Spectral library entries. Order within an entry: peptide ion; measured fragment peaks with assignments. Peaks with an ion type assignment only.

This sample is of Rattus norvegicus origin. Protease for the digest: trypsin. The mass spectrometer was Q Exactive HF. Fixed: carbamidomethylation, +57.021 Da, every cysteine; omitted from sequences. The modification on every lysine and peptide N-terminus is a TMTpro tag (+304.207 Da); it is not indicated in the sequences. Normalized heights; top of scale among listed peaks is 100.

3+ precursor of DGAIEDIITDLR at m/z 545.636
158.092 3 y(1)-NH3
175.119 13 y(1)
199.071 2 int(TD-H2O)
201.123 10 int(DI-CO)
215.139 2 int(IT)
217.082 3 int(TD)
227.066 7 int(ED-H2O)
229.118 3 int(DI)
243.134 3 int(IE)
245.077 7 int(ED)
271.177 5 y(2)-NH3
288.203 75 y(2)
305.214 1 cleaved tag
312.155 2 int(ITD-H2O)
330.166 4 int(ITD)
358.161 6 int(IED)
386.203 2 y(3)-NH3
403.230 7 y(3)
420.241 7 b(1)
443.249 1 int(DIIT)
477.263 16 b(2)
487.251 2 y(4)-NH3
504.278 29 y(4)
520.305 20 a(3)
548.300 100 b(3)
599.350 2 y(5)-H2O
600.334 2 y(5)-NH3
617.362 52 y(5)
633.389 7 a(4)
661.384 42 b(4)
730.446 19 y(6)
762.431 1 a(5)
790.427 8 b(5)
845.472 28 y(7)
887.444 2 b(6)-H2O
905.453 58 b(6)
956.504 5 y(8)-H2O
974.515 16 y(8)
1018.538 4 b(7)
Confidence in the match: near certain, 99%

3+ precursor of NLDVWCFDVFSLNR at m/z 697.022
120.081 36 Imm-F
159.092 77 Imm-W
175.119 11 y(1)
305.215 12 cleaved tag
402.248 3 y(3)
423.133 10 int(CFD)
489.278 17 y(4)
532.343 9 b(2)
636.347 39 y(5)
647.369 100 b(3)
718.444 10 a(4)
735.415 36 y(6)
746.437 82 b(4)
850.442 37 y(7)
904.522 6 a(5)
932.516 24 b(5)
997.511 47 y(8)
1140.518 4 y(9)-NH3
1157.542 35 y(9)
1343.621 8 y(10)
Confidence in the match: near certain, 98%

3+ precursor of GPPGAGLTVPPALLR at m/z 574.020
169.097 1 int(PA)
175.119 6 y(1)
197.129 3 int(VP)
215.139 2 int(LT)
254.149 10 int(GLT-H2O)
271.175 1 y(2)-NH3
272.161 2 int(GLT)
282.181 2 int(PAL)
305.215 2 cleaved tag
362.236 14 b(1)
379.234 4 int(PPAL)
380.193 1 int(PPGAG)
395.263 1 int(PALL)
401.287 1 y(3)
459.289 3 b(2)
472.324 2 y(4)
492.318 3 int(PPALL)
552.350 1 y(5)-NH3
556.341 2 b(3)
569.377 19 y(5)
613.363 30 b(4)
649.404 9 y(6)-NH3
656.406 5 a(5)
666.430 100 y(6)
684.401 31 b(5)
713.427 1 a(6)
741.422 59 b(6)
765.499 14 y(7)
826.511 2 a(7)
854.506 5 b(7)
866.546 23 y(8)
937.543 15 b(8)-H2O
955.554 7 b(8)
979.631 1 y(9)
1036.660 2 y(10)
Confidence in the match: near certain, 99%

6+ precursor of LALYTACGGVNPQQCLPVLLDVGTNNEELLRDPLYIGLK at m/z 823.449
136.076 98 Imm-Y
169.134 30 int(PV-CO)
183.149 3 int(LP-CO)
197.128 27 int(PV)
211.144 4 int(LP)
214.119 4 int(VN)
218.059 4 int(CG)
226.119 18 int(PQ)
275.081 12 int(CGG)
289.097 5 int(QC)
305.215 6 cleaved tag
310.213 22 int(LPV)
340.162 4 int(NPQ)
342.203 9 int(LLD)
354.177 20 int(PQQ)
374.149 4 int(CGGV)
390.304 4 a(1)
418.299 18 b(1)
423.297 5 int(LPVL)
451.320 68 y(1)
468.221 4 int(NPQQ)
489.336 49 b(2)
514.207 11 int(PQQC)
538.324 17 int(PVLLD)
564.404 26 y(2)
574.425 6 a(3)
602.420 100 b(3)
621.426 87 y(3)
627.292 12 int(PQQCL)
734.510 22 y(4)
737.489 6 a(4)
765.484 61 b(4)
848.520 48 b(5)-H2O
866.531 35 b(5)
897.574 7 y(5)
919.558 33 b(6)-H2O
937.569 27 b(6)
1046.093 4 y(15)++
1097.600 9 b(7)
1107.711 7 y(7)
1154.620 5 b(8)
1193.633 7 b(9)-H2O
1211.642 17 b(9)
1310.711 11 b(10)
1378.839 5 y(9)
1406.742 6 b(11)-H2O
1424.754 15 b(11)
1491.923 5 y(10)
1605.006 6 y(11)
1632.839 6 b(13)-NH3
1734.053 13 y(12)
1760.905 4 b(14)-NH3
1777.925 6 b(14)
1863.092 5 y(13)
1977.136 5 y(14)
2231.232 5 y(17)-H2O
2249.246 20 y(17)
2463.345 10 y(19)
Confidence in the match: near certain, 99%

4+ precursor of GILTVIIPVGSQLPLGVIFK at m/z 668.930
120.081 9 Imm-F
169.133 8 int(PV-CO)
183.149 5 int(IP-CO)
185.165 2 int(VI-CO)
197.128 6 int(PV)
211.144 5 int(IP)
213.160 1 int(VI)
216.098 2 int(SQ)
233.165 3 int(IF-CO)
254.150 7 int(PVG)
255.109 2 int(GSQ-H2O)
261.160 1 int(IF)
268.167 10 int(PLG)
273.119 4 int(GSQ)
305.214 3 cleaved tag
341.182 5 int(PVGS)
362.236 2 b(1)
367.234 8 int(IPVG)
386.203 3 int(GSQL)
447.325 2 a(2)
451.321 41 y(1)
469.240 14 int(PVGSQ)
475.320 11 b(2)
480.318 5 int(PLGVI)
582.324 29 int(PVGSQL)
588.404 16 b(3)
598.388 90 y(2)
627.385 1 int(PLGVIF)
661.458 1 a(4)
671.441 64 b(4)-H2O
689.451 58 b(4)
711.472 39 y(3)
760.524 5 a(5)
770.509 53 b(5)-H2O
788.519 100 b(5)
810.540 6 y(4)
867.562 17 y(5)
873.608 2 a(6)
901.603 67 b(6)
980.646 5 y(6)
986.693 2 a(7)
1014.688 37 b(7)
1077.699 55 y(7)
1190.782 6 y(8)
1596.003 3 b(13)
1659.014 8 y(13)
Confidence in the match: near certain, 99%